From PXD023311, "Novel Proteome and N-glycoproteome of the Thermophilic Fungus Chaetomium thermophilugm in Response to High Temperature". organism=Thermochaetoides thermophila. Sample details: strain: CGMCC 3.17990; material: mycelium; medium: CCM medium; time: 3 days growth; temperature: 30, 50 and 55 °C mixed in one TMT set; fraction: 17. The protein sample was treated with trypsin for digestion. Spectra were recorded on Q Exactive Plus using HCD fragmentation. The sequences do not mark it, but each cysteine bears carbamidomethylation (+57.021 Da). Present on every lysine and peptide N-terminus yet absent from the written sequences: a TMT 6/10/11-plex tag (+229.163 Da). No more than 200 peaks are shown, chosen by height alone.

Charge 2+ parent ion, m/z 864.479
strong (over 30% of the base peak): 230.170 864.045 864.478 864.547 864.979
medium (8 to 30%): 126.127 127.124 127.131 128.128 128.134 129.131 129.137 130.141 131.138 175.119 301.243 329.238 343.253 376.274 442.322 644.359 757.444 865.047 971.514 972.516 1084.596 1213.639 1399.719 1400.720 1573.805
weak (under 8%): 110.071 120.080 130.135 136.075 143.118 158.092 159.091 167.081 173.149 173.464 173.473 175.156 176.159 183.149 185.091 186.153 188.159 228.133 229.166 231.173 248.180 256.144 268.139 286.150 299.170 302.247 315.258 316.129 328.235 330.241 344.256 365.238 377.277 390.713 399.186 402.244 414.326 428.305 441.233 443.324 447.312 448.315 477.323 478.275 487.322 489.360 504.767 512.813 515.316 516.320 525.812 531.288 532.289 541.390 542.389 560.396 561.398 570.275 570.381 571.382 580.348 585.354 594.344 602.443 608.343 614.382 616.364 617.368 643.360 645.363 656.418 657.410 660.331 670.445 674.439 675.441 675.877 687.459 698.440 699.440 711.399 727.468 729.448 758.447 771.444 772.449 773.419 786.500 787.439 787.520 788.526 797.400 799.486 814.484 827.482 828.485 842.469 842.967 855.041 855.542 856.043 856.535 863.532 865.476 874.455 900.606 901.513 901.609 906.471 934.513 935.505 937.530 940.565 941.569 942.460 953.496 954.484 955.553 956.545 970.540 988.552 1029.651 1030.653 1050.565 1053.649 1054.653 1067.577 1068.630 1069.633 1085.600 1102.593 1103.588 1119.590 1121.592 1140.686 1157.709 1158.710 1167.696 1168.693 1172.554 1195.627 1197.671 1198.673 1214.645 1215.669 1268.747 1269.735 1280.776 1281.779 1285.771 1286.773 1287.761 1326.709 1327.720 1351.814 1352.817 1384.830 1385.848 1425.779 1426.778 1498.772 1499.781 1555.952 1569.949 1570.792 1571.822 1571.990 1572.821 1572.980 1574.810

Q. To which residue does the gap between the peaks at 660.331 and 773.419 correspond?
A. A gap of 113.088 fits leucine or isoleucine (L/I), residue mass 113.084.

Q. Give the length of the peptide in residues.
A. The peptide is 12 residues long.

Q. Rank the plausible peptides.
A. VWELPTLEEVQR, 99%

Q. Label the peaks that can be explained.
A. [(175.119, "y1+"), (402.244, "y3+"), (531.288, "y4+"), (660.331, "y5+"), (773.419, "y6+"), (874.455, "y7+"), (971.514, "y8+"), (1084.596, "y9+"), (1213.639, "y10+"), (1399.719, "y11+"), (329.238, "b1+"), (515.316, "b2+"), (644.359, "b3+"), (757.444, "b4+"), (1068.630, "b7+"), (1197.671, "b8+"), (1326.709, "b9+"), (1425.779, "b10+"), (158.092, "y1-NH3+"), (286.150, "y2-NH3+"), (953.496, "y8-H2O+"), (954.484, "y8-NH3+"), (1067.577, "y9-NH3+"), (1195.627, "y10-H2O+"), (937.530, "b6-H2O+"), (301.243, "a1+"), (487.322, "a2+"), (616.364, "a3+"), (729.448, "a4+"), (864.478, "precursor++"), (228.133, "VQ internal"), (316.129, "WE internal"), (441.233, "ELPT internal"), (570.275, "PTLEE internal"), (159.091, "imm. W"), (230.170, "whole tag"), (126.127, "tag reporter"), (127.124, "tag reporter"), (127.131, "tag reporter"), (128.128, "tag reporter"), (128.134, "tag reporter"), (129.131, "tag reporter"), (129.137, "tag reporter"), (130.135, "tag reporter"), (130.141, "tag reporter"), (131.138, "tag reporter"), (231.173, "whole tag 13C"), (302.247, "a1+ 13C"), (330.241, "b1+ 13C"), (516.320, "b2+ 13C"), (532.289, "y4+ 13C"), (617.368, "a3+ 13C"), (645.363, "b3+ 13C"), (758.447, "b4+ 13C"), (864.979, "precursor++ 13C"), (865.476, "precursor++ 13C2"), (972.516, "y8+ 13C"), (1069.633, "b7+ 13C"), (1085.600, "y9+ 13C"), (1198.673, "b8+ 13C"), (1214.645, "y10+ 13C"), (1327.720, "b9+ 13C"), (1400.720, "y11+ 13C"), (1426.778, "b10+ 13C")]

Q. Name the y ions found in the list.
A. y1, y3, y4, y5, y6, y7, y8, y9, y10 and y11.

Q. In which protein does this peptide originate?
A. Putative pre-mRNA splicing protein (CTHT_0008120, G0RZZ0, Chaetomium thermophilum), residues 221 to 232.